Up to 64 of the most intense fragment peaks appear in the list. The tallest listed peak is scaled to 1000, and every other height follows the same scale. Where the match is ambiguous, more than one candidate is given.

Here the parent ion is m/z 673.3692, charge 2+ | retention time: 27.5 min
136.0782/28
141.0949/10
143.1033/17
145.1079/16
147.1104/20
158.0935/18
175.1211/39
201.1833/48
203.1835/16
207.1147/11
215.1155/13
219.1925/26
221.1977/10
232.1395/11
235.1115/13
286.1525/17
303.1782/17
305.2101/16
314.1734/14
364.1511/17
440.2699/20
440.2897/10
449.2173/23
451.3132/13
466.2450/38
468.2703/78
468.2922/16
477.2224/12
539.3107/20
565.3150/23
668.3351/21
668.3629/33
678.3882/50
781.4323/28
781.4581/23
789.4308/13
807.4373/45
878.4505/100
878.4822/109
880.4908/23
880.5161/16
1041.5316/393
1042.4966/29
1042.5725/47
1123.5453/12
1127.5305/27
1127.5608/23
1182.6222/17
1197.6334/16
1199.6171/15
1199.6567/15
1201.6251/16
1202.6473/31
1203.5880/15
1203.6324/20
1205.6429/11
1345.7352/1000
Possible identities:
1. [iTRAQ8plex]-YAELVYAGR (99%)
Chemical formula: C55[13C]7H96N15[15N]O17
Theoretical neutral mass: 1344.7345 Da
Bond coverage: 8 of 8
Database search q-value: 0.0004
Precursor neutral mass: 1344.724 Da
Residues whose order the peaks leave open: none
Assignments: 136.0782 [imm Y], 158.0935 [y(1)-NH3], 175.1211 [y(1)], 215.1155 [y(2)-NH3], 232.1395 [y(2)], 286.1525 [y(3)-NH3], 303.1782 [y(3)], 314.1734 [AEL internal], 440.2897 [a(1)], 449.2173 [y(4)-NH3], 466.2450 [y(4)], 468.2703 [b(1)], 539.3107 [b(2)], 565.3150 [y(5)], 668.3629 [b(3)], 678.3882 [y(6)], 781.4323 [b(4)], 789.4308 [y(7)-H2O], 807.4373 [y(7)], 878.4822 [y(8)], 880.5161 [b(5)]

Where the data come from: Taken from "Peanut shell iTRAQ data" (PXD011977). Species of origin: Arachis hypogaea. Digestion of the proteins employed trypsin. Note that the instrument was TripleTOF 5600.